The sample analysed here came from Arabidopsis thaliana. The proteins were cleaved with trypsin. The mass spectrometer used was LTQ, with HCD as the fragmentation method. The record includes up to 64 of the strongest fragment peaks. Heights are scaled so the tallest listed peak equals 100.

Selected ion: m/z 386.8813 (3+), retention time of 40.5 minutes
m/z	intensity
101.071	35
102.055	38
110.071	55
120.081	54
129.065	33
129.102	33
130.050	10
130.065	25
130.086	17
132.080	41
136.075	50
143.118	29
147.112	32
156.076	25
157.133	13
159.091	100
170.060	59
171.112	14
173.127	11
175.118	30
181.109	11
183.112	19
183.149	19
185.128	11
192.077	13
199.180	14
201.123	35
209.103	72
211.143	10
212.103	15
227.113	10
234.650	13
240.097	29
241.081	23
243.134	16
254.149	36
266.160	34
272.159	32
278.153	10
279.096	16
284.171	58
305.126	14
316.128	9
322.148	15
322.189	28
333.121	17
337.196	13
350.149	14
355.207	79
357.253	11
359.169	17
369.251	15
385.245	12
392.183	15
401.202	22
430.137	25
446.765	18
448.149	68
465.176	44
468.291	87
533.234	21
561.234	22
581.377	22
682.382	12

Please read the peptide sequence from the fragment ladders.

The 3+ precursor ion, m/z 386.8813, has neutral mass 1157.622 Da.

From a start of water plus a proton (19.018), the y ions read from the C-terminal end:
y1 147.112: +128.094 = K
y2 284.171: +137.059 = H
y3 355.207: +71.036 = A
y4 468.291: +113.084 = L/I
y5 581.377: +113.086 = L/I
From the last y ion up to MH+: 577.25 = a gap, not read here

Beginning at a proton (1.007), read the b ions from the N-terminus:
b2 350.149: +349.142 = tentatively W + Y, order unknown
b3 465.176: +115.027 = D

The complement of y 581.377 lies 113.08 from b 465.176: L/I

The steps fix [gap 349.142]DLLLAHK, where a mass stands for residues that they leave open. Leu and Ile weigh the same, so both are written L.

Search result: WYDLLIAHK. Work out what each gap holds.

349.142: WY, 349.143 by calculation
Peptide mass: 1157.623 Da (calculated).

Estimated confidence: high
Interpreted peaks: immonium H = 110.07 | y1-H2O = 129.10 | y1-NH3 = 130.09 | immonium Y = 136.08 | y1 = 147.11 | immonium W = 159.09 | y4²⁺ = 234.65 | y2-H2O = 266.16 | y2 = 284.17 | internal IAH = 322.19 | y3-H2O = 337.20 | b2 = 350.15 | y3 = 355.21 | internal YDL = 392.18 | b3 = 465.18 | y4 = 468.29 | y5 = 581.38